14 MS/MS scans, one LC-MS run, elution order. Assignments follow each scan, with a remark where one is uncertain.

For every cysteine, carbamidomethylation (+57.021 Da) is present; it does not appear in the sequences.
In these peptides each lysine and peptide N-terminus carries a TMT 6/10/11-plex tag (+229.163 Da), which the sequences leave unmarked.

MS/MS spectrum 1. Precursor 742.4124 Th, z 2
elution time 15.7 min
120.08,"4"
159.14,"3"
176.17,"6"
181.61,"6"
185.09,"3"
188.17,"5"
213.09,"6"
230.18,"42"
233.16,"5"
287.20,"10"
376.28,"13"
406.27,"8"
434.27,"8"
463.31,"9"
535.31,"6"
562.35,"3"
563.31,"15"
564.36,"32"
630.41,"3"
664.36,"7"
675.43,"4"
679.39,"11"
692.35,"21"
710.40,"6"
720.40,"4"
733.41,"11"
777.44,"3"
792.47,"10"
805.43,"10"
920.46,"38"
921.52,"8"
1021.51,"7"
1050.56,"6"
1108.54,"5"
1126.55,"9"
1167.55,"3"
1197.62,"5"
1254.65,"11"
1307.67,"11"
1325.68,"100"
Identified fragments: 376.28 [y1] | 463.31 [y2] | 564.36 [y3] | 679.39 [y4] | 792.47 [y5] | 921.52 [y6] | 1050.56 [y7] | 1197.62 [y8] | 287.20 [b1] | 434.27 [b2] | 563.31 [b3] | 692.35 [b4] | 805.43 [b5] | 920.46 [b6] | 1021.51 [b7] | 1108.54 [b8] | 406.27 [a2] | 535.31 [a3] | 664.36 [a4] | 777.44 [a5] | 733.41 [precursor-H2O++] | 120.08 [immonium F]
Best match: GFEELDTSK, probability 99%
Calculated mass: 1482.7972 Da; Source protein: 2-dehydro-3-deoxyphosphooctonate aldolase (kdsA, Q8XDE7); Neutral mass: 1482.810 Da

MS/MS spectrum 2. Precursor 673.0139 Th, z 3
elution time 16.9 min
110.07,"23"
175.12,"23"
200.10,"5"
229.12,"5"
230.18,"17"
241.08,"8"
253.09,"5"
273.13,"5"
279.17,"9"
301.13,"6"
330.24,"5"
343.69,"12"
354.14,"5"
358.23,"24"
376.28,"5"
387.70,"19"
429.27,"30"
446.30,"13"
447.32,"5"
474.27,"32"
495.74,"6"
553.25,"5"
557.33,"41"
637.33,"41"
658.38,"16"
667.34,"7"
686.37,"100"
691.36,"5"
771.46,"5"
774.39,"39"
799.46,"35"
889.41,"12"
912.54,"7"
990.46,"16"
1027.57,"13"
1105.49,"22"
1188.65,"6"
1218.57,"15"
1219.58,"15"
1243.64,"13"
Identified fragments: 175.12 [y1] | 474.27 [y4] | 637.33 [y5] | 774.39 [y6] | 387.70 [y6++] | 889.41 [y7] | 990.46 [y8] | 495.74 [y8++] | 1105.49 [y9] | 553.25 [y9++] | 1218.57 [y10] | 686.37 [b4] | 799.46 [b5] | 912.54 [b6] | 1027.57 [b7] | 1243.64 [b9] | 200.10 [internal AQ] | 229.12 [internal LD] | 253.09 [internal DH] | 273.13 [internal HY-CO] | 301.13 [internal HY] | 354.14 [internal TDH] | 110.07 [immonium H] | 1219.58 [y10 isotope]
Best match: QAQEILDTDHYGLER, probability 99%
Calculated mass: 2016.0115 Da; Source protein: Lon protease (lon, P0A9M0); Neutral mass: 2016.020 Da

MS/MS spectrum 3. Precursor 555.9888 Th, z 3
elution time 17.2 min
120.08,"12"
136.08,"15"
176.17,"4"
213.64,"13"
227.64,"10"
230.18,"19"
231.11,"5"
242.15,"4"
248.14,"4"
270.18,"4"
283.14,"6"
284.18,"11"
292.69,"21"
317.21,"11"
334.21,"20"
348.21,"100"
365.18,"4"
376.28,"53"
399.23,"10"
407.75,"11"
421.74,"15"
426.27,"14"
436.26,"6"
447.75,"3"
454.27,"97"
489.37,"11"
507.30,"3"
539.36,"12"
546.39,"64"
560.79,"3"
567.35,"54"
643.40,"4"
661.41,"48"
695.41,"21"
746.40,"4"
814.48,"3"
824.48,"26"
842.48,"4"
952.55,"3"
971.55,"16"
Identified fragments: 376.28 [y1] | 489.37 [y2] | 546.39 [y3] | 661.41 [y4] | 824.48 [y5] | 971.55 [y6] | 317.21 [b1] | 454.27 [b2] | 227.64 [b2++] | 567.35 [b3] | 284.18 [b3++] | 695.41 [b4] | 348.21 [b4++] | 842.48 [b5] | 421.74 [b5++] | 560.79 [b7++] | 643.40 [y4-H2O] | 436.26 [b2-H2O] | 426.27 [a2] | 539.36 [a3] | 814.48 [a5] | 120.08 [immonium F] | 136.08 [immonium Y]
Best match: SHIQFYDGIK, probability 99%
Calculated mass: 1664.9292 Da; Source protein: Ribonucleoside-diphosphate reductase 1 subunit alpha (nrdA, P00452); Neutral mass: 1664.945 Da

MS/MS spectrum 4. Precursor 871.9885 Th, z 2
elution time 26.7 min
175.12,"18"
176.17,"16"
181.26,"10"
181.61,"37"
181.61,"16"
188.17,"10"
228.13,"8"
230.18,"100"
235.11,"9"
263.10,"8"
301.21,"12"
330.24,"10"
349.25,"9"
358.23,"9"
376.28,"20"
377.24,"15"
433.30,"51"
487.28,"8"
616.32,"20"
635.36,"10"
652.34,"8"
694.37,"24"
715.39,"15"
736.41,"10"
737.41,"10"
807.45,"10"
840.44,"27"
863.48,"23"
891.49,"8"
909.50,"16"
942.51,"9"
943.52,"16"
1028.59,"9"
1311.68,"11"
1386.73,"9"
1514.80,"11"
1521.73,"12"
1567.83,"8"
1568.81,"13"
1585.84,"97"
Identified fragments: 175.12 [y1] | 1028.59 [y9] | 358.23 [b1] | 487.28 [b2] | 616.32 [b3] | 715.39 [b4] | 942.51 [b6] | 330.24 [a1] | 863.48 [precursor-NH3++]
Best match: QEEVINIANIQSR, probability 99%
Calculated mass: 1741.9526 Da; Source protein: Protein translocase subunit SecD (secD, P0AG91); Neutral mass: 1741.962 Da

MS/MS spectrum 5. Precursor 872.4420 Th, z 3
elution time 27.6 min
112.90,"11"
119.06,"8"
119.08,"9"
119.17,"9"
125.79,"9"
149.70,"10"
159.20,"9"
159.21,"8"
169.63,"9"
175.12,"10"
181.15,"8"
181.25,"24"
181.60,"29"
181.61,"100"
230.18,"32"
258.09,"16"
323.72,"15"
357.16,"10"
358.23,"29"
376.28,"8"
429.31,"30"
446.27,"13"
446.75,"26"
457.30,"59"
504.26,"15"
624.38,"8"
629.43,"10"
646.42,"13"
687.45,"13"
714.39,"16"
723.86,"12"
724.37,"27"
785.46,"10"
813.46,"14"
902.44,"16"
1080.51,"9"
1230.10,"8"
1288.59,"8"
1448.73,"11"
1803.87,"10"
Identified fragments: 175.12 [y1] | 646.42 [y3] | 323.72 [y3++] | 446.75 [y5++] | 504.26 [y6++] | 723.86 [y11++] | 358.23 [b2] | 457.30 [b3] | 714.39 [b5] | 813.46 [b6] | 429.31 [a3] | 785.46 [a6] | 357.16 [internal VPC]
Best match: AGVPCVPGSDGPLGDDMDKNR, probability 90%
Calculated mass: 2614.2885 Da; Source protein: Biotin carboxylase (accC, Q8X9B6); Neutral mass: 2614.304 Da

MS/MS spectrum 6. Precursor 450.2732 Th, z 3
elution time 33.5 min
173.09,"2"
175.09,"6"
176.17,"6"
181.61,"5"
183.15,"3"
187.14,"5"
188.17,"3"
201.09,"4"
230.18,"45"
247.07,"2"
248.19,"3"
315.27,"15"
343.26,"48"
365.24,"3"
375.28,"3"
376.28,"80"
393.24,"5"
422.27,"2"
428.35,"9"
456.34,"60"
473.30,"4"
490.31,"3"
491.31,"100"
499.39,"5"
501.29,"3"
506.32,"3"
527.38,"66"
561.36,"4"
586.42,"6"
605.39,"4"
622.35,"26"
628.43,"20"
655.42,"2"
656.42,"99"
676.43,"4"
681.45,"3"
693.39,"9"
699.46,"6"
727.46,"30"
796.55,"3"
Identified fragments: 376.28 [y1] | 491.31 [y2] | 622.35 [y3] | 693.39 [y4] | 343.26 [b1] | 456.34 [b2] | 527.38 [b3] | 656.42 [b4] | 727.46 [b5] | 473.30 [y2-H2O] | 315.27 [a1] | 428.35 [a2] | 499.39 [a3] | 628.43 [a4] | 699.46 [a5]
Best match: LIAEAMDK, probability 99%
Calculated mass: 1347.7838 Da; Source protein: Chaperonin GroEL (groEL, P0A6F7); Neutral mass: 1347.798 Da

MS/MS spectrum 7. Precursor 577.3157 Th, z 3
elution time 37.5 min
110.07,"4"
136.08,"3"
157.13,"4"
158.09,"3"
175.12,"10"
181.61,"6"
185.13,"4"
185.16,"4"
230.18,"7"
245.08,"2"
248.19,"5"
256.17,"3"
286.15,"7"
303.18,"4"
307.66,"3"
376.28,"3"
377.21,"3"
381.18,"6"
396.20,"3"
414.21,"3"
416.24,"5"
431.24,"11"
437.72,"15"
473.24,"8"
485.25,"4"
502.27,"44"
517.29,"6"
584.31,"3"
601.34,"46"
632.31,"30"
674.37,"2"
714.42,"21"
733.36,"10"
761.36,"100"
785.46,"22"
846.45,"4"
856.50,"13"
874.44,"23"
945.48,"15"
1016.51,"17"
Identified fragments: 175.12 [y1] | 303.18 [y2] | 431.24 [y3] | 502.27 [y4] | 601.34 [y5] | 714.42 [y6] | 785.46 [y7] | 856.50 [y8] | 632.31 [b4] | 761.36 [b5] | 874.44 [b6] | 945.48 [b7] | 1016.51 [b8] | 158.09 [y1-NH3] | 286.15 [y2-NH3] | 414.21 [y3-NH3] | 485.25 [y4-NH3] | 584.31 [y5-NH3] | 846.45 [a6] | 157.13 [internal LA-CO] | 185.13 [internal LA] | 245.08 [internal DE] | 256.17 [internal LAA]
Best match: GETDELAALVAQQR, probability 99%
Calculated mass: 1728.9209 Da; Source protein: Periplasmic chaperone PpiD (ppiD, P0ADY1); Neutral mass: 1728.925 Da

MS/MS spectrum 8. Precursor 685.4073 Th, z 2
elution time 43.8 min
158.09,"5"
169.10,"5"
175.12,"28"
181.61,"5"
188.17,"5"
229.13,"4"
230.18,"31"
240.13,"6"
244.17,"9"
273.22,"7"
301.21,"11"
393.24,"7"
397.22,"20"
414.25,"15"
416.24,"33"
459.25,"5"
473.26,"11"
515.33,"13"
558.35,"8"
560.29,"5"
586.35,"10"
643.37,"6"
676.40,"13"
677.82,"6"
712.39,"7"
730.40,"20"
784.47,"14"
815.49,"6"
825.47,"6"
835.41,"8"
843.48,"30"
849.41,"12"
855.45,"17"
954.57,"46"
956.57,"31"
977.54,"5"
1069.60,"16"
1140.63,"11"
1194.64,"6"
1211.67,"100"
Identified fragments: 175.12 [y1] | 414.25 [y4] | 784.47 [y8] | 954.57 [y10] | 1069.60 [y11] | 301.21 [b1] | 416.24 [b2] | 473.26 [b3] | 586.35 [b4] | 643.37 [b5] | 730.40 [b6] | 843.48 [b7] | 956.57 [b8] | 158.09 [y1-NH3] | 229.13 [y2-NH3] | 397.22 [y4-NH3] | 712.39 [b6-H2O] | 825.47 [b7-H2O] | 273.22 [a1] | 558.35 [a4] | 815.49 [a7] | 676.40 [precursor-H2O++] | 169.10 [internal PA] | 240.13 [internal PAA]
Best match: ADGIGSLLPAAR, probability 99%
Calculated mass: 1368.7928 Da; Source protein: Xaa-Pro dipeptidase (pepQ, Q8X8I1); Neutral mass: 1368.800 Da

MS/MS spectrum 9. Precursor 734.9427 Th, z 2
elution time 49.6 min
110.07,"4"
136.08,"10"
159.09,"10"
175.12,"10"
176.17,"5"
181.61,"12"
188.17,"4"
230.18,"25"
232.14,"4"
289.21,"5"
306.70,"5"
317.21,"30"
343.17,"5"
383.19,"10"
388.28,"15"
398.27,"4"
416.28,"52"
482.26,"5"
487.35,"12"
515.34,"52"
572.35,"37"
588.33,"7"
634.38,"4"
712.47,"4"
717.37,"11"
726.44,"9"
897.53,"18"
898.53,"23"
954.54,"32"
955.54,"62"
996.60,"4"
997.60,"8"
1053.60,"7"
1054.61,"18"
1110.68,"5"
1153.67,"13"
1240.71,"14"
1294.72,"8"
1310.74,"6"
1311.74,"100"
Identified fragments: 175.12 [y1] | 232.14 [y2] | 572.35 [y5] | 954.54 [y9] | 1053.60 [y10] | 317.21 [b1] | 416.28 [b2] | 515.34 [b3] | 897.53 [b7] | 996.60 [b8] | 343.17 [y3-NH3] | 398.27 [b2-H2O] | 388.28 [a2] | 487.35 [a3] | 726.44 [precursor-NH3++] | 383.19 [internal PVAD] | 482.26 [internal PVADV]
Best match: SVVPVADVLQGR, probability 99%
Calculated mass: 1467.8612 Da; Source protein: Asparagine--tRNA ligase (asnS, P58694); Neutral mass: 1467.871 Da

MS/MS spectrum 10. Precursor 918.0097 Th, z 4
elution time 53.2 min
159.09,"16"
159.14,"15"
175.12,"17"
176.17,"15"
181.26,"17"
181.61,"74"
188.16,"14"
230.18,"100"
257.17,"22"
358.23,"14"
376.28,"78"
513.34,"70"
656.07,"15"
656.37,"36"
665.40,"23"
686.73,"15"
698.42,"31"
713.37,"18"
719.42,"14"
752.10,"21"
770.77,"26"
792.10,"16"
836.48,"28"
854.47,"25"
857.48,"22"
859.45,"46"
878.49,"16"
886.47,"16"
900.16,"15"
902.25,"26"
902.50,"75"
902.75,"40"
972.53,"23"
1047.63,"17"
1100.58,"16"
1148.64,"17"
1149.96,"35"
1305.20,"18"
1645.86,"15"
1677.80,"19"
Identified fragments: 376.28 [y1] | 513.34 [y2] | 257.17 [y2++] | 859.45 [y4] | 972.53 [y5] | 1100.58 [y6] | 719.42 [b14+++] | 159.09 [immonium W]
Best match: M[Oxidation]EAAGKPTDKPNLVCGPVQICWHK, probability 90%
Calculated mass: 3667.9812 Da; Neutral mass: 3668.010 Da

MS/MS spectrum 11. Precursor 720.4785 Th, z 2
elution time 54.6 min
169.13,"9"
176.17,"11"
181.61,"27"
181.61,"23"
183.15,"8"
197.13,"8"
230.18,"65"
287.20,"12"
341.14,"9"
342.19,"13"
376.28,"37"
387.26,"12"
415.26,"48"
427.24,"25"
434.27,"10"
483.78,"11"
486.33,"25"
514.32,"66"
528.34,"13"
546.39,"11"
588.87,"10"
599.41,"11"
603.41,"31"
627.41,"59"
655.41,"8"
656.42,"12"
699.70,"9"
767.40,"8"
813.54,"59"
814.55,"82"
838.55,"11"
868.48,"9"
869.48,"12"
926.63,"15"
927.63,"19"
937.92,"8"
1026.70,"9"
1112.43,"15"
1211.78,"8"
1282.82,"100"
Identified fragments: 376.28 [y1] | 546.39 [y3] | 603.41 [y4] | 813.54 [y6] | 926.63 [y7] | 287.20 [b1] | 415.26 [b2] | 514.32 [b3] | 627.41 [b4] | 387.26 [a2] | 486.33 [a3] | 599.41 [a4]
Best match: GQVLPIGGLK, probability 99%
Calculated mass: 1438.9277 Da; Source protein: Lon protease (lon, P0A9M0); Neutral mass: 1438.942 Da

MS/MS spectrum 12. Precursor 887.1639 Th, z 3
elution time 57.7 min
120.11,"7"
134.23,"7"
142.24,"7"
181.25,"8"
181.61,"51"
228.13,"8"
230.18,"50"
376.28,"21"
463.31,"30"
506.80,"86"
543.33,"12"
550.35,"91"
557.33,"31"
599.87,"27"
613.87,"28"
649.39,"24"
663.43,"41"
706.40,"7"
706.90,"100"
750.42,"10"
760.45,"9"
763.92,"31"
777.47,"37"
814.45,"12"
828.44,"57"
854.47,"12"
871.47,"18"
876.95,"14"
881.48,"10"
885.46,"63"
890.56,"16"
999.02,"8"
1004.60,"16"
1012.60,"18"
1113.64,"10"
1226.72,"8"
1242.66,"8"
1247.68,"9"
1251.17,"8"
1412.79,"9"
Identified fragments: 376.28 [y1] | 463.31 [y2] | 550.35 [y3] | 663.43 [y4] | 777.47 [y5] | 890.56 [y6] | 1004.60 [y7] | 1247.68 [y9] | 1012.60 [b4] | 506.80 [b4++] | 1113.64 [b5] | 557.33 [b5++] | 1226.72 [b6] | 613.87 [b6++] | 649.39 [b7++] | 1412.79 [b8] | 706.90 [b8++] | 763.92 [b9++] | 828.44 [b10++] | 885.46 [b11++] | 999.02 [b13++] | 760.45 [y5-NH3] | 876.95 [b11-NH3++] | 881.48 [precursor-NH3+++]
Best match: YKFDTIADNENLNISSK, probability 99%
Calculated mass: 2658.4473 Da; Source protein: Membrane protein insertase YidC (yidC, P65625); Neutral mass: 2658.470 Da

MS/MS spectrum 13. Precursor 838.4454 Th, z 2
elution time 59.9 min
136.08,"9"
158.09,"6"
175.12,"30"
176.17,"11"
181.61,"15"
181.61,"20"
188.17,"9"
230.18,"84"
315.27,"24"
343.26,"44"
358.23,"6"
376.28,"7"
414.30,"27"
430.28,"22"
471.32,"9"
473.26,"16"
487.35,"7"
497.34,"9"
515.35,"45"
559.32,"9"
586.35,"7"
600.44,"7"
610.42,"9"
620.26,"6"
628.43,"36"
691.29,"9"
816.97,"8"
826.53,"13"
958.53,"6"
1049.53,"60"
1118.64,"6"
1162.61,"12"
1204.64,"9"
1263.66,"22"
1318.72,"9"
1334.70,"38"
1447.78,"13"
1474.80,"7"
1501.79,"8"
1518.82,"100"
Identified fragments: 175.12 [y1] | 358.23 [b1] | 473.26 [b2] | 586.35 [b3] | 958.53 [b7] | 1501.79 [b12] | 158.09 [y1-NH3]
Best match: QDLMLAGVICGNR, probability 90%
Calculated mass: 1674.8748 Da; Source protein: Phenylalanine--tRNA ligase beta subunit (pheT, Q8XE32); Neutral mass: 1674.876 Da

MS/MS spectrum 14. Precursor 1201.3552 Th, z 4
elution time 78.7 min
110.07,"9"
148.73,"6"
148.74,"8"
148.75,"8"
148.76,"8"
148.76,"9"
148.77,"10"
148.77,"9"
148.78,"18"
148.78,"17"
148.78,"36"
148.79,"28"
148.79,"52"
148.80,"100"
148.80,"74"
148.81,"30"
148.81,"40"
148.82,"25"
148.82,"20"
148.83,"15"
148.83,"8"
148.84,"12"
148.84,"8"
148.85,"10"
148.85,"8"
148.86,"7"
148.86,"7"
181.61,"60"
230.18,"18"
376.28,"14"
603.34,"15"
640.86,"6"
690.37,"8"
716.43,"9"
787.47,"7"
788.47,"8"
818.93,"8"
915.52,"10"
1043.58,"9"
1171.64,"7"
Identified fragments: 376.28 [y1] | 603.34 [b3] | 716.43 [b4] | 787.47 [b5] | 915.52 [b6] | 1043.58 [b7] | 1171.64 [b8] | 690.37 [b10++] | 110.07 [immonium H]
Best match: LMEIAQQQHAQQQTAGADASANNAKDDDVVDAEFEEVK, probability 60%; alternatively other, probability 40%
Neutral mass: 4801.392 Da

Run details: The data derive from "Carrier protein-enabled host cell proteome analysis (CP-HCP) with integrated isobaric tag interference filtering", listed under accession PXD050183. Organism(s): Escherichia coli. The study tests how a high-abundance recombinant protein (BSA) interferes with quantification of E. coli host cell proteins in TMT-multiplexed carrier-proteome experiments. It compares MS2 and MS3 (SPS with real-time search) acquisition methods and introduces an interference detection channel to flag co-isolation and co-fragmentation. Experimental condition: strain: DH5-alpha; material: cell lysate digest; medium: LB broth. The proteins underwent trypsin digestion. Instrument: Orbitrap Fusion, HCD.